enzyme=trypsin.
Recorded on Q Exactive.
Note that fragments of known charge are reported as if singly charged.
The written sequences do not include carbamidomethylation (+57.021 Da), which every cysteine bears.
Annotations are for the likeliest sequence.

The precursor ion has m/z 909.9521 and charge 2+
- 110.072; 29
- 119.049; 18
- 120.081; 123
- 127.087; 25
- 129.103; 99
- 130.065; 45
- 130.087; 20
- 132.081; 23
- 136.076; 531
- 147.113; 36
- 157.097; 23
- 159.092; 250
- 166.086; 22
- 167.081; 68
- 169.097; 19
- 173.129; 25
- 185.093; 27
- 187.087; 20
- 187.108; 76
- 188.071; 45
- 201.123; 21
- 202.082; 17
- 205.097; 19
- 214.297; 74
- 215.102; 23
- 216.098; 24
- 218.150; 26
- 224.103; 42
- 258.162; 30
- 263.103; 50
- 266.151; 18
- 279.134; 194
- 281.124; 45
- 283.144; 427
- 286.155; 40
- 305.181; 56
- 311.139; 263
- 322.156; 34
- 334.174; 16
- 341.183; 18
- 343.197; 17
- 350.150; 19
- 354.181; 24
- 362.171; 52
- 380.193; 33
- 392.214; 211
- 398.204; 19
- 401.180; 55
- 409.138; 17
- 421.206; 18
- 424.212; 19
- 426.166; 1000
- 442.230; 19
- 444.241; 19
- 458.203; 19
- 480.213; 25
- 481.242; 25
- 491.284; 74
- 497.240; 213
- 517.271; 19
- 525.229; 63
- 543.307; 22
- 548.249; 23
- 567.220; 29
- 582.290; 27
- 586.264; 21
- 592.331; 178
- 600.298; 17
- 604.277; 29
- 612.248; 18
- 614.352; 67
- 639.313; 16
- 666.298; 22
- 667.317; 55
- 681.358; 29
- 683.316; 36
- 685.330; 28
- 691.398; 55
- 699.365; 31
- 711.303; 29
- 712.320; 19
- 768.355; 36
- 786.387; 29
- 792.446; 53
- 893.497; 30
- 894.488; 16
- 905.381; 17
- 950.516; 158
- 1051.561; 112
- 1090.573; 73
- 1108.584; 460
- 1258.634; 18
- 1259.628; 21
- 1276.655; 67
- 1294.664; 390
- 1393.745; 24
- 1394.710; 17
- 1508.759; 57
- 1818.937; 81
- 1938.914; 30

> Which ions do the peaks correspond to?
426.166 = b3, 136.076 = imm. Y, 1108.584 = y12, 283.144 = a2, 1294.664 = y13, 311.139 = b2, 159.092 = imm. W, 497.240 = a4, 392.214 = y4, 592.331 = y6, 950.516 = y10, 120.081 = imm. F, 1051.561 = y11, 129.103 = y1-H2O, 187.108 = int VS, 491.284 = y5, 1090.573 = y12-H2O, 1276.655 = y13-H2O, 525.229 = b4, 1508.759 = y15, 305.181 = y3, 401.180 = int DVW, 691.398 = y7, 792.446 = y8, 362.171 = int FDV, 263.103 = int FD, 286.155 = int VW, 147.113 = y1, 258.162 = int VW-CO, 893.497 = y9, 218.150 = y2, 216.098 = int GTG, 548.249 = int FDVW, 215.102 = int DV, 201.123 = y2-NH3, 130.087 = y1-NH3, 169.097 = int VS-H2O, 458.203 = int DVWG

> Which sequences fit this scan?
YFDVWGTGTTVTVSSAK
Certainty: 99%
Next best: -

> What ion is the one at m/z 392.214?
The signal at m/z 392.214 corresponds to y4, namely the last 4 residues (SSAK), charge 1+.

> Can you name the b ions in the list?
b2, b3 and b4.

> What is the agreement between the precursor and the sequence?
Compared with the calculated m/z (909.9491), the error amounts to +3.3 ppm.